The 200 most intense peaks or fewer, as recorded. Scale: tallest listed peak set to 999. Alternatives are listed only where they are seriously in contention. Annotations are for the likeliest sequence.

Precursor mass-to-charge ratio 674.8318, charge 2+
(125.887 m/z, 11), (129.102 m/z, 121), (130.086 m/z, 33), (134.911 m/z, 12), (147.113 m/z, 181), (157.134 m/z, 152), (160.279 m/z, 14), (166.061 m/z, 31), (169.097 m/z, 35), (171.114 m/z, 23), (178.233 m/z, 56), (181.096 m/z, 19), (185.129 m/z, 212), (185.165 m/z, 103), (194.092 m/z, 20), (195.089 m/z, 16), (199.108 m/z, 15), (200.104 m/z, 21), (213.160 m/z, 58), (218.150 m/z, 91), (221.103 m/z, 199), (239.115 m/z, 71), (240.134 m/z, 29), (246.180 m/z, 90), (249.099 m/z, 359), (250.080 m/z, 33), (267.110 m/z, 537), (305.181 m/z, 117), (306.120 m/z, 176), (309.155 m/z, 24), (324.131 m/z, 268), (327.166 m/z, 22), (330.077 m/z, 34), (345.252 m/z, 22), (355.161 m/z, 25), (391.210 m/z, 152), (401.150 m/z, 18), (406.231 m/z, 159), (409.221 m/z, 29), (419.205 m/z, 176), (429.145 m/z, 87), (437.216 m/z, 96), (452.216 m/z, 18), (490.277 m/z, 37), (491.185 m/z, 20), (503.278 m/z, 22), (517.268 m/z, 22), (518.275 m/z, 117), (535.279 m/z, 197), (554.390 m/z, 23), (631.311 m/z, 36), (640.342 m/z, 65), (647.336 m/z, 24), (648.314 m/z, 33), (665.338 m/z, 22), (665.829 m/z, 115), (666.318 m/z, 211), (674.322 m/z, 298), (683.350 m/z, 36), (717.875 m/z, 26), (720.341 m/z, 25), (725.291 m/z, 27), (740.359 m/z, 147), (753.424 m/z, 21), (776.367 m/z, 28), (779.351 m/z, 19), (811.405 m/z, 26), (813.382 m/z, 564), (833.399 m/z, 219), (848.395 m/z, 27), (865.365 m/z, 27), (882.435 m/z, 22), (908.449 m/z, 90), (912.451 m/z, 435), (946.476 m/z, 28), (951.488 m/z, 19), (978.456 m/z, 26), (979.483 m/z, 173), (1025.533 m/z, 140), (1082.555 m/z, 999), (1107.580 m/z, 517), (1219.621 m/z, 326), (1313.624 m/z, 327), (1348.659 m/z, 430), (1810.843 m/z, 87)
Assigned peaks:
147.113	y1 +K
218.150	y2 +A
305.181	y3 +S
406.231	y4 +T
535.279	y5 +E
666.318	y6 +M
813.382	y7 +F
912.451	y8 +V
1025.533	y9 +L
1082.555	y10 +G
1219.621	y11 +H
267.110	b2 +EH
324.131	b3 +G
437.216	b4 +L
683.350	b6 +VF
129.102	y1-18
130.086	y1-17
517.268	y5-18
648.314	y6-18
249.099	b2-18
306.120	b3-18
419.205	b4-18
518.275	b5-18
665.338	b6-18
239.115	a2
409.221	a4
665.829	precursor-18^2
1348.659	precursor
171.114	internal GL
185.165	internal LV-28
195.089	internal HG
213.160	internal LV
Potential peptides:
1. EHGLVFMETSAK, 0.99
Modified residues: none
Theoretical neutral mass: 1347.6493 Da
Share of listed intensity explained: 63%
Bond coverage: 11 of 11
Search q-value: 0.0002
Residues the ladder does not order: none

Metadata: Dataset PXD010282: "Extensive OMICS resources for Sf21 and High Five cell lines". Organisms in this study: Spodoptera frugiperda and Trichoplusia ni. Sample conditions: strain: High Five; material: cells; extract: tryptic peptides, high pH reversed-phase prefractionated; method: MaxQuant Andromeda peak list, HCD FTMS. The proteins had been digested by trypsin. Charge deconvolution was applied to those fragments whose charge was readable.